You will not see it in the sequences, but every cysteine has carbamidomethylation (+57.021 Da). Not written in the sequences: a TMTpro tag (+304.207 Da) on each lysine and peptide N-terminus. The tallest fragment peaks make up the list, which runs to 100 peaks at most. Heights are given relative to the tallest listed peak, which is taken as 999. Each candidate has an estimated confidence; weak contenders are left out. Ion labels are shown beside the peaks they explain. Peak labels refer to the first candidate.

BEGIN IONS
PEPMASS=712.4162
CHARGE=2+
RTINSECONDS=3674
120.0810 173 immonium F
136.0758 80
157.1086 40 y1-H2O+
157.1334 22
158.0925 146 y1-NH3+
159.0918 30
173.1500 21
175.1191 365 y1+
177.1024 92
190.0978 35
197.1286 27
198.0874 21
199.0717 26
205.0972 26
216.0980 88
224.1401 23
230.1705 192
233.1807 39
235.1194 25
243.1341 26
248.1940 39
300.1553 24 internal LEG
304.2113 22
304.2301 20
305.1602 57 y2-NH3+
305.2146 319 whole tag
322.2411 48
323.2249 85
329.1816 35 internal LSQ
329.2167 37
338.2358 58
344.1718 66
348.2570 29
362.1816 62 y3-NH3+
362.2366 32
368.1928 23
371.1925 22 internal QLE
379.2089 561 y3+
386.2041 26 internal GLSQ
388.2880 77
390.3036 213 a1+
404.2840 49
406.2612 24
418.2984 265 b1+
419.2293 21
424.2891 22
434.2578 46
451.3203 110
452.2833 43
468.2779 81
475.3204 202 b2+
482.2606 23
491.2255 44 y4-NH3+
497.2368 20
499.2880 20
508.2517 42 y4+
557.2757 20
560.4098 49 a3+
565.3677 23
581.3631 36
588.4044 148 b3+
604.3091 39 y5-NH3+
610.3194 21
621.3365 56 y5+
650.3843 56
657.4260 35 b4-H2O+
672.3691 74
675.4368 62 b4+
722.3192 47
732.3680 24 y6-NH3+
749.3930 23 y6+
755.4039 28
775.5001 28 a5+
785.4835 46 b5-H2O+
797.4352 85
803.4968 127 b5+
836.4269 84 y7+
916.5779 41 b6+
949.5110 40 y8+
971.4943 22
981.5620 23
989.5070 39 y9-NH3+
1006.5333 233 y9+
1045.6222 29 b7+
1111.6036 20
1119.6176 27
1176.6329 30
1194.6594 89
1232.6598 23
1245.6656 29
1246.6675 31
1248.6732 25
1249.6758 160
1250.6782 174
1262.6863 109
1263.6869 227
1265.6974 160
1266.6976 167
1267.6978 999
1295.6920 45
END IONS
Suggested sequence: IGLSQLEGFR
Certainty: confident
Close rivals: n/a
Modified residues: only the fixed ones
Elemental formula: C58[13C]7H107N15[15N]2O18
Calculated mass: 1422.8156 Da
Explained intensity: 45%
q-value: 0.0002
Order taken from the database: G8-F9

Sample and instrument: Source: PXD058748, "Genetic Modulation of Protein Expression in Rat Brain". Species: Rattus norvegicus. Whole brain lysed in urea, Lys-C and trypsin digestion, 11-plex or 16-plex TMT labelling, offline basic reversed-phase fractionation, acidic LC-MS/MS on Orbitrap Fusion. The protease used was trypsin. Instrument = Orbitrap Fusion; fragmentation = HCD.